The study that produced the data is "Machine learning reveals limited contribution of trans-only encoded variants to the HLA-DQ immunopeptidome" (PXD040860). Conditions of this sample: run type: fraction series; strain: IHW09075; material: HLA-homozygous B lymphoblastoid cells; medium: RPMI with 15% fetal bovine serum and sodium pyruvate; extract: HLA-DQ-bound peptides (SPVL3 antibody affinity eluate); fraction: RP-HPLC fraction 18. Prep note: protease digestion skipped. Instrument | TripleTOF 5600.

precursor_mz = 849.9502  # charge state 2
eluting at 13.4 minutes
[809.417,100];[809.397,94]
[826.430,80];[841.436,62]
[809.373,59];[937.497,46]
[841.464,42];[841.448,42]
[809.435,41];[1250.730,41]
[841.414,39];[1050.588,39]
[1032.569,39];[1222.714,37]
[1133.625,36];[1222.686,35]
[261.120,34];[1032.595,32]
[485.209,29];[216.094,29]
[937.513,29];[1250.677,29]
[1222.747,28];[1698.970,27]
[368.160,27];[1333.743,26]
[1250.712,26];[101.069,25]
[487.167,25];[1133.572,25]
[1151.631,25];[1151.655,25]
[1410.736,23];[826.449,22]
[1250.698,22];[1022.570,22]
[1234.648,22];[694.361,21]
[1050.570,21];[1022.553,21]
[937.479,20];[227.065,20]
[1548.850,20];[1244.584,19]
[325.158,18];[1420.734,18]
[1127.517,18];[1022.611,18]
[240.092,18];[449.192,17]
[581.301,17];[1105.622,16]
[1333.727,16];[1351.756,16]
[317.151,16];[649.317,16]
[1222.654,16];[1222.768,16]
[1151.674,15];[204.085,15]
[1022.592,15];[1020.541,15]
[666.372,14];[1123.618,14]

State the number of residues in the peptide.
It has 15 residues.

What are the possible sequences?
[-17.0265]-QQQGRLDKLTVTSQN
Conf.: very high, 99%

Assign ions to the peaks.
101.069 is imm. Q, 240.092 is b2, 261.120 is y2, 317.151 is int. TSQ, 368.160 is b3, 449.192 is y4, 581.301 is b5, 649.317 is y6, 666.372 is y12++, 694.361 is b6, 809.397 is b7, 841.436 is prec-NH3++, 937.479 is b8, 1022.570 is a9, 1032.569 is b9-H2O, 1050.570 is b9, 1123.618 is a10, 1133.625 is b10-H2O, 1151.631 is b10, 1222.686 is a11, 1250.677 is b11, 1333.727 is b12-H2O, 1351.756 is b12, 1420.734 is b13-H2O, 1548.850 is b14-H2O

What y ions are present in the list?
y2, y4, y6 and y12.

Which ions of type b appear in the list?
b2, b3, b5, b6, b7, b8, b9, b10, b11 and b12.

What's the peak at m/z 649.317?
The identity of the m/z 649.317 peak is y6: the last 6 residues (TVTSQN), charge 1+.